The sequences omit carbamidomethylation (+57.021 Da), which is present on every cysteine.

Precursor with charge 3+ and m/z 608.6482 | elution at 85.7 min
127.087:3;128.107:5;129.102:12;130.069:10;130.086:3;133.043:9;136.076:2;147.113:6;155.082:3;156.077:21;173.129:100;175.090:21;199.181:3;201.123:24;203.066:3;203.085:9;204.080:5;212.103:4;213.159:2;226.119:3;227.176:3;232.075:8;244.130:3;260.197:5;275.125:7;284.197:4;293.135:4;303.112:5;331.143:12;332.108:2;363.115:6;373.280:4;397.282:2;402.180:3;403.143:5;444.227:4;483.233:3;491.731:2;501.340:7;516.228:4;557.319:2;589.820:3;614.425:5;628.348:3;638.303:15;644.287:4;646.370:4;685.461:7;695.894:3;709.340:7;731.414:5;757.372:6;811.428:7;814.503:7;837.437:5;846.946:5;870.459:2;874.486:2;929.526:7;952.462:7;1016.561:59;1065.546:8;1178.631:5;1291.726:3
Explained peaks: y1 (156.077), y2 (293.135), y5 (638.303), y6 (709.340), y7 (837.437), y8 (952.462), y9 (1065.546), y10 (1178.631), y10(2+) (589.820), y11 (1291.726), y12(2+) (695.894), y13(2+) (731.414), y14(2+) (811.428), y15(2+) (846.946), b2 (203.085), b3 (363.115), y2-18 (275.125), a2 (175.090), internal-AVL (284.197), internal-ACA (303.112), internal-CAV (331.143), internal-AVLL (397.282), internal-ACAV (402.180), internal-CAVL (444.227), internal-PTFH (483.233), immonium C(cam) (133.043)
First choice: MACAVLLLDKAPTFHH
Estimated confidence: secure, 99%
Lower-ranked matches: none close
Formula: C82H130N22O21S2
Calculated monoisotopic mass: 1822.9222 Da
Precursor error: +0.3 ppm
Matched intensity: 35%
Backbone bonds with an ion: 13 of 15
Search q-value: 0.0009
Protein match: Vitellogenin (NEMVEDRAFT_v1g205229, A7S177)
Taxon: Nematostella vectensis
Specificity: one end was not made by the enzyme
Residues the ladder does not order: P12-F14

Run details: The sample was taken from Nematostella vectensis. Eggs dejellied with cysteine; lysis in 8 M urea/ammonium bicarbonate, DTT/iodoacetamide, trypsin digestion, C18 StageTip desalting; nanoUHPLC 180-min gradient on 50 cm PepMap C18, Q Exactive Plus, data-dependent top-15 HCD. Digestion enzyme: trypsin. Note that fragmentation was by HCD.